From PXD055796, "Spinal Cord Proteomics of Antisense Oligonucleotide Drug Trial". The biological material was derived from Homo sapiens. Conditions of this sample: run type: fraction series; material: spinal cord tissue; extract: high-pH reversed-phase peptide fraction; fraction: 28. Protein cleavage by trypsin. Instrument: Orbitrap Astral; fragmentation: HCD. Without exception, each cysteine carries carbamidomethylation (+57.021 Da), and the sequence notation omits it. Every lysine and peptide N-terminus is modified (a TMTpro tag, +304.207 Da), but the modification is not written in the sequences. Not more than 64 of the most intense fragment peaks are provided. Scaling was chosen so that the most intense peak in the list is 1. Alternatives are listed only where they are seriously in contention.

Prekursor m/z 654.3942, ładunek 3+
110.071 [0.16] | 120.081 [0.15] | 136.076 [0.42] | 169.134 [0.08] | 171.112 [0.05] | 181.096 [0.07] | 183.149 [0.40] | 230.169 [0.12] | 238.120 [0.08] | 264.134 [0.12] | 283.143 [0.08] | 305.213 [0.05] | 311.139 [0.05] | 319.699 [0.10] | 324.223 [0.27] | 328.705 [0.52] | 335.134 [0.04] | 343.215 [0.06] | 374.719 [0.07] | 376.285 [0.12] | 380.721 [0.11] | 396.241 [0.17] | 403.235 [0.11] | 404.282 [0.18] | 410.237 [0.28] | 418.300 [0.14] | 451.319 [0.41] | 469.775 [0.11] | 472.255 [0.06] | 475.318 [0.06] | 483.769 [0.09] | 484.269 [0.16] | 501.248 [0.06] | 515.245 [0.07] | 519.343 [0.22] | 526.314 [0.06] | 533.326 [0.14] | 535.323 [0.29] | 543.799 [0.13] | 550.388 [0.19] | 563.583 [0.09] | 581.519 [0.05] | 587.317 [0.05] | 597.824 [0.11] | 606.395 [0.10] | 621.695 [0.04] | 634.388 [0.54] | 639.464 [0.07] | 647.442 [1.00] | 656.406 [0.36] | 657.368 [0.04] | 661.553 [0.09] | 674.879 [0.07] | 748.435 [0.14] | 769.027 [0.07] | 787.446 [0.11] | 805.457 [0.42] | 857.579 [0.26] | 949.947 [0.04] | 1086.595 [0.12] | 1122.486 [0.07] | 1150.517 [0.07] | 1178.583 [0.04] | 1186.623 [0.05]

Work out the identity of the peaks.
451.319	y1
550.388	y2
647.442	y3
324.223	y3++
857.579	y5
404.282	b1
535.323	b2
634.388	b3
748.435	b4
805.457	b5
787.446	b5-H2O
1086.595	b8-H2O
376.285	a1
606.395	a3
305.213	tag ion

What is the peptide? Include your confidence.
VMVNGPTTPIPVK
Posterior probability: 99%

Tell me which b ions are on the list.
b1, b2, b3, b4 and b5.

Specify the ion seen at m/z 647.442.
At m/z 647.442: y3, corresponding to the last 3 residues (PVK), charge 1+.